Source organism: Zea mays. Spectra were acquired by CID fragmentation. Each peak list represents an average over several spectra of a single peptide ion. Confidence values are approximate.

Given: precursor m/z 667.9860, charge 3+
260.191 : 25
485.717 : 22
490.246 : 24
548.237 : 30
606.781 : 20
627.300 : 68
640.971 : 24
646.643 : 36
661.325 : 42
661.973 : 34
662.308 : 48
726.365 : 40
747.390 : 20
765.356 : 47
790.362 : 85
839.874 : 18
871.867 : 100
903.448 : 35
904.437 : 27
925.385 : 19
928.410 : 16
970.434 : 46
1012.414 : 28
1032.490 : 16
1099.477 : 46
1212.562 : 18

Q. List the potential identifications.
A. KGM[+15.9949]SQLELEDEVHDDLK
Assignment confidence: confident

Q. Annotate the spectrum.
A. 260.19 -> y(2) | 490.25 -> y(4) | 627.30 -> y(5) | 726.37 -> y(6) | 970.43 -> y(8) | 485.72 -> y(8)^2 | 1099.48 -> y(9) | 1212.56 -> y(10) | 606.78 -> y(10)^2 | 548.24 -> b(5) | 661.33 -> b(6) | 790.36 -> b(7) | 903.45 -> b(8) | 1032.49 -> b(9) | 871.87 -> b(15)^2 | 928.41 -> b(16)^2 | 646.64 -> precursor-CH4SO^3 | 661.97 -> precursor-H2O^3 | 662.31 -> precursor-NH3^3 | 904.44 -> b(8) isotope

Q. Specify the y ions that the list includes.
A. y2, y4, y5, y6, y8, y9 and y10.